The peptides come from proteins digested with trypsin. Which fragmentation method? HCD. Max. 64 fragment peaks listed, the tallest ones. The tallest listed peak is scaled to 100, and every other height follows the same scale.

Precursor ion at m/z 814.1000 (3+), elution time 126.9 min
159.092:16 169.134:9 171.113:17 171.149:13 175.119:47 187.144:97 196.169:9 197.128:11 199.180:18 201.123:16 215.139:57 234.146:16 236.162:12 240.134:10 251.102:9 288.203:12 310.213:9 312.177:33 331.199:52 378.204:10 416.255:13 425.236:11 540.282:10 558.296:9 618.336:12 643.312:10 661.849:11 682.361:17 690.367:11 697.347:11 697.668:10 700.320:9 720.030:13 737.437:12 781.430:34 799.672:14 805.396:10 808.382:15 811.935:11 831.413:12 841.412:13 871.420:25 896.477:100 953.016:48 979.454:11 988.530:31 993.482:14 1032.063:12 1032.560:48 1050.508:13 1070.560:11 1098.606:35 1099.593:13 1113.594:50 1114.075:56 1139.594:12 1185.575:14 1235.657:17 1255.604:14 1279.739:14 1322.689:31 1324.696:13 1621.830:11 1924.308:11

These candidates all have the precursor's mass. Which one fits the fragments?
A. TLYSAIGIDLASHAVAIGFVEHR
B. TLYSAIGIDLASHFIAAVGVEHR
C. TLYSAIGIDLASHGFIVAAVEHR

Best fit: C
Counting the matched b and y ions gives 16 for A, 16 for B and 18 for C.

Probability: 90%
Peak identities:
m/z 175.119: y1
m/z 312.177: y2
m/z 540.282: y4
m/z 682.361: y6
m/z 781.430: y7
m/z 1098.606: y10
m/z 1235.657: y11
m/z 618.336: y11²⁺
m/z 1322.689: y12
m/z 661.849: y12²⁺
m/z 1621.830: y15
m/z 896.477: y17²⁺
m/z 953.016: y18²⁺
m/z 988.530: y19²⁺
m/z 1032.063: y20²⁺
m/z 1113.594: y21²⁺
m/z 215.139: b2
m/z 378.204: b3
m/z 197.128: b2-H2O
m/z 1324.696: b13-H2O
m/z 187.144: a2
m/z 171.113: internal-IG
m/z 251.102: internal-YS